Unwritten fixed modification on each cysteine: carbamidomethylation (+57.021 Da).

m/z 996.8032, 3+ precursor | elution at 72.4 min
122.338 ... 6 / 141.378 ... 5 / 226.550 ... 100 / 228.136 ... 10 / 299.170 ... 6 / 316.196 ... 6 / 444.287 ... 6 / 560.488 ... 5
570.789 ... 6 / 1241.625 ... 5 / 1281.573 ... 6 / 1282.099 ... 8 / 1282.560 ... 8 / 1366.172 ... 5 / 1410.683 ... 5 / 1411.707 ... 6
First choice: INAQPGAALTDM[Oxidation]ESYGNVHGVSFQYFR
P(correct): 60%
Could also be: n/a
Measured neutral mass: 2987.388 Da
Marked peaks:
b2 228.136
b3 299.170
y9^2+ 570.789
y23^2+ 1281.573
y12 1410.683

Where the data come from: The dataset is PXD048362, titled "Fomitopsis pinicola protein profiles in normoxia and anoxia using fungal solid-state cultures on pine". Derived from Fomitopsis pinicola. The protein sample was treated with trypsin for digestion. The mass spectrometer used for acquisition was Orbitrap Exploris 480.